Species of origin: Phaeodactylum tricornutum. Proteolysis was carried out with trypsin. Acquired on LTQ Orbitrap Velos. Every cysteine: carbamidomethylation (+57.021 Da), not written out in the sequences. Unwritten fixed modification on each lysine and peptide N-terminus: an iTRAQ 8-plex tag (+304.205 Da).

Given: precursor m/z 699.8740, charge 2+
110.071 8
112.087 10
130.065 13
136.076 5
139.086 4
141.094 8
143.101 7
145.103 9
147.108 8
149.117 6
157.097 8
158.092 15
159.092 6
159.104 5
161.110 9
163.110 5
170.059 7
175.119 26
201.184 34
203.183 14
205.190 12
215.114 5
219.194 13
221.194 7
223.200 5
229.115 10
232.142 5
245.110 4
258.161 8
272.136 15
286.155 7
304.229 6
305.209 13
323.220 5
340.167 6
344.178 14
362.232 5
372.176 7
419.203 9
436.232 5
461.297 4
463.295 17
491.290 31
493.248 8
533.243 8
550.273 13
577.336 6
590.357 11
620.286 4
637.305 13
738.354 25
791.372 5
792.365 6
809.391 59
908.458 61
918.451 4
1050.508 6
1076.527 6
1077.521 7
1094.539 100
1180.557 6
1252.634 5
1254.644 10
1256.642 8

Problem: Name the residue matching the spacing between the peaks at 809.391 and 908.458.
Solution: The difference is 99.067, which corresponds to valine (V), residue mass 99.068.

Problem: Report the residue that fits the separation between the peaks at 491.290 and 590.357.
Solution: Observed 99.067, residue mass 99.068, matched to valine (V).

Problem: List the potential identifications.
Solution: WVATSGGFGGR [confident]

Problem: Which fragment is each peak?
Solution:
112.087  imm. R-NH3
158.092  y1-NH3
159.092  imm. W
175.119  y1
215.114  y2-NH3
232.142  y2
272.136  y3-NH3
419.203  y4-NH3
436.232  y4
463.295  a1
491.290  b1
493.248  y5
533.243  y6-NH3
550.273  y6
590.357  b2
620.286  y7-NH3
637.305  y7
738.354  y8
791.372  y9-H2O
792.365  y9-NH3
809.391  y9
908.458  y10

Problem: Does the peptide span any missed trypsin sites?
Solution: None present.